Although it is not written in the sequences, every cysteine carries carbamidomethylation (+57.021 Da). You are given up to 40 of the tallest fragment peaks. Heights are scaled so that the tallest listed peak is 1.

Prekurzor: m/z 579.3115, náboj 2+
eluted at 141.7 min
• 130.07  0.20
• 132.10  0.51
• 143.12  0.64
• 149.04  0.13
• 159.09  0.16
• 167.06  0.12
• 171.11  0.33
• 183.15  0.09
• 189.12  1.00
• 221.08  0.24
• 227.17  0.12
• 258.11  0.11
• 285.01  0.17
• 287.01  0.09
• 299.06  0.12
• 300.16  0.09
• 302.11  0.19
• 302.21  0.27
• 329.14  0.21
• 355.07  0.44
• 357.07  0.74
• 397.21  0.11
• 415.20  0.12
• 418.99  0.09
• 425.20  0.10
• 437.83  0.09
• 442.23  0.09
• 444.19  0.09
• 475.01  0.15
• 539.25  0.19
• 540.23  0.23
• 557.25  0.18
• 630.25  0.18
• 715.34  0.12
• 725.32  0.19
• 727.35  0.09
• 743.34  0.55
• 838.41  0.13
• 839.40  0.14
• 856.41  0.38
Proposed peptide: QEAIDWLLGL
Confidence: very high
Modified residues: none
Formula: C54H84N12O16
Calculated mass: 1156.6128 Da
Mass error: -3.8 ppm
Matched intensity: 58%
Bonds covered: 8 of 9
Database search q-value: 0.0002
Protein match: RNA transcription, translation and transport factor protein (Rtraf, A0A061IJD8)
Protein positions: 77-86
Precursor neutral mass: 1156.608 Da
Cleavage: one end was not made by the enzyme
Fragment annotation:
  132.10 y1
  159.09 imm. W
  171.11 y2-H2O
  189.12 y2
  227.17 LL internal
  258.11 b2
  302.11 DW internal
  302.21 y3
  329.14 b3
  415.20 IDW internal
  425.20 b4-NH3
  442.23 b4
  539.25 b5-H2O
  540.23 b5-NH3
  557.25 b5
  715.34 a6
  725.32 b6-H2O
  743.34 b6
  838.41 b7-H2O
  839.40 b7-NH3
  856.41 b7

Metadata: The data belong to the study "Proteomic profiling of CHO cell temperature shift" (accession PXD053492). Species sampled: Cricetulus griseus. Conditions of this sample: strain: CHO-K1 (monoclonal antibody producing); material: cells; medium: SFM-II; treatment: temperature shift to 31 °C. Digestion was done with trypsin. Setup: Orbitrap Eclipse, HCD.